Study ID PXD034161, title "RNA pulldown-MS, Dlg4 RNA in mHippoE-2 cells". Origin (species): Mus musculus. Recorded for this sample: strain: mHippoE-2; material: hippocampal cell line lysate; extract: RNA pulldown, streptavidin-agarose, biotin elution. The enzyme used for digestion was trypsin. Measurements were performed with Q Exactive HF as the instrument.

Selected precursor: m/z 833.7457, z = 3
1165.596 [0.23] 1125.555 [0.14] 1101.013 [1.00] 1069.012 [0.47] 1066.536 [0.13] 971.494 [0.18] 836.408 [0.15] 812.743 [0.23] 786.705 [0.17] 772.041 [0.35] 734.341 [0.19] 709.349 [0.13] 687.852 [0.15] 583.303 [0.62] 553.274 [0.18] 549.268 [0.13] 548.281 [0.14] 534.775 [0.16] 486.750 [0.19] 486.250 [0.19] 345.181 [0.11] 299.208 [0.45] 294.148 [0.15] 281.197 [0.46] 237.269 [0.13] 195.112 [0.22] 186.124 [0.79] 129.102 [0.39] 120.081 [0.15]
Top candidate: GKLPGQERPSDDHFVQIM(ox)C(cam)IR, probable
Mods: oxidation on M18 and carbamidomethylation on C19 | Theoretical neutral mass: 2498.2158 Da | Precursor error: -0.2 ppm | Bonds covered: 5 of 20 | Protein match: Protein PAT1 homolog 1 (Patl1, Q3TC46) | Location: 571-591 | Precursor neutral mass: 2498.215 Da
Labelled peaks:
  120.081 imm. F
  186.124 b2+
  281.197 b3-H2O+
  299.208 b3+
  583.303 b11++
  709.349 b13++
  734.341 y18+++
  772.041 y19+++
  836.408 y6+
  1069.012 y18-CH4SO++
  1101.013 y18++
  1165.596 b11+